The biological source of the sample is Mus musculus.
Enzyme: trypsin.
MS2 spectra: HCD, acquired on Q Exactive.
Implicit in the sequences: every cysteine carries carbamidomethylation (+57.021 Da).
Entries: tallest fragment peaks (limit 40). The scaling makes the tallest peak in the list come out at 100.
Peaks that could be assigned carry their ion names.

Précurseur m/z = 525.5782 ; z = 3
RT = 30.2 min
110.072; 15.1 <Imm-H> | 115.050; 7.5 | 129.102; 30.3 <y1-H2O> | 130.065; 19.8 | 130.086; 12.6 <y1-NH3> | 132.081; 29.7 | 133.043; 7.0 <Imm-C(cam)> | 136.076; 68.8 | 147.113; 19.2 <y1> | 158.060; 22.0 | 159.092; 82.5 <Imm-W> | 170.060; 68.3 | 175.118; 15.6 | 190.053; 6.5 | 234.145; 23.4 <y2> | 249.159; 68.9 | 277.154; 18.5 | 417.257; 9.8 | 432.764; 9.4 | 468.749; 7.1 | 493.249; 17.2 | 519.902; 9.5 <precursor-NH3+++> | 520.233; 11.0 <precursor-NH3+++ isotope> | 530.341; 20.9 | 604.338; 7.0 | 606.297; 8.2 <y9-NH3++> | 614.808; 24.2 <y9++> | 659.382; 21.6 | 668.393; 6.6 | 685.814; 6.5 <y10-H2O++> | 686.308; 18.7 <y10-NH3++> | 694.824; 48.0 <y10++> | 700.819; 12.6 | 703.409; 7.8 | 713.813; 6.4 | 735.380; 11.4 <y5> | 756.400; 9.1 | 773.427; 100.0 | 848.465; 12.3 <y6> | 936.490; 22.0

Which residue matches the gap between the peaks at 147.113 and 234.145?
A residue mass of 87.032, that of serine (S), matches the observed gap of 87.032.

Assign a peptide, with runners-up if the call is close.
WCNEHLK(+114.04)CVSK (confident, 99%)

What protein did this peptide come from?
Filamin-A (Flna, Q8BTM8), residues 52 to 62.

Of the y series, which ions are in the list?
y1, y2, y5, y6, y9 and y10.

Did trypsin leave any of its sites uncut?
The peptide contains none.